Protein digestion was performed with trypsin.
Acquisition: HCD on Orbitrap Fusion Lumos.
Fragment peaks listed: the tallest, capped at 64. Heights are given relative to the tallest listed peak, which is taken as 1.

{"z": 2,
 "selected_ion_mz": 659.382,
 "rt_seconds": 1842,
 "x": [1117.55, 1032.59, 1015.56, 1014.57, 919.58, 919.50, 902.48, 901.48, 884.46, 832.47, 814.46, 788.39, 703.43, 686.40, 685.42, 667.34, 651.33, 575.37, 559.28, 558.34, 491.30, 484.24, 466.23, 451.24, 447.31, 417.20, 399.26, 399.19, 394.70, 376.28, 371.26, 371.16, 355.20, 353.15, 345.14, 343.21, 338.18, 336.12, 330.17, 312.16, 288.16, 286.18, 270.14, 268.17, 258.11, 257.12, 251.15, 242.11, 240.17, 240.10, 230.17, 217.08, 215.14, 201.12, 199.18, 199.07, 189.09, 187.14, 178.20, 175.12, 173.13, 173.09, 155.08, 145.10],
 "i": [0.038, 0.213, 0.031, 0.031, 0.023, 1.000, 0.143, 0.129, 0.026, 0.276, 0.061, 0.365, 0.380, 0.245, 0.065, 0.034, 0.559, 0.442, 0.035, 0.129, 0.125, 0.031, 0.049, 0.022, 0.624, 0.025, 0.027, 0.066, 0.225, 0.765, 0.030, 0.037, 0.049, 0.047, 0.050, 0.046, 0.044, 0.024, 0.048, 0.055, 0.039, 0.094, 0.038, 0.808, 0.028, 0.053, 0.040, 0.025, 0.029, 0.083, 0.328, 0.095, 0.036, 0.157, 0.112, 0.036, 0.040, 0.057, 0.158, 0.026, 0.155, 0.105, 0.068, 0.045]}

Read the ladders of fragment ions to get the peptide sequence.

Precursor m/z 659.382, charge 2+, neutral mass 1316.749 Da.

y series (read from the C-terminus; start 19.018, water plus a proton):
y1 376.28: +357.26 = K(+229.16)
y2 447.31: +71.03 = A
y3 575.37: +128.06 = Q
y4 703.43: +128.06 = Q
y5 832.47: +129.04 = E
y6 919.50: +87.03 = S
y7 1032.59: +113.09 = L/I
How far from the last y ion to MH+? 285.17 = a gap that fits V + W (order open)

From the N-terminus, the b series, with one proton (1.007) as its origin:
b2 173.09: +172.08 = a gap that fits A + T (order open)
b3 286.18: +113.09 = L/I
b4 399.26: +113.08 = L/I

Reading, N- to C-terminus: <gap 172.08>LLSEQQAK(tmt) (unresolved stretches are given as masses). Any L could be I.

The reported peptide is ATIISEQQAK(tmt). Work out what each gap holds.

172.08: AT, 172.085 by calculation
Its calculated mass is 1316.750 Da, and the precursor gives 1316.749.

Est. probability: 0.99
Peak assignments:
919.50	y_6
268.17	b_3-H2O
376.28	y_1
447.31	y_2
575.37	y_3
703.43	y_4
230.17	cleaved tag
832.47	y_5
686.40	y_4-NH3
1032.59	y_7
201.12	internal IS
173.13	internal IS-CO
902.48	y_6-NH3
558.34	y_3-NH3
173.09	b_2
217.08	internal SE
286.18	b_3
240.10	internal EQ-H2O
155.08	b_2-H2O
685.42	y_4-H2O
814.46	y_5-H2O
187.14	internal TI-CO
312.16	internal ISE-H2O
257.12	internal QQ
345.14	internal SEQ
330.17	internal ISE
145.10	a_2
189.09	internal SE-CO
215.14	internal TI
199.07	internal SE-H2O
1015.56	y_7-NH3
1014.57	y_7-H2O
371.26	a_4
258.11	internal EQ
399.26	b_4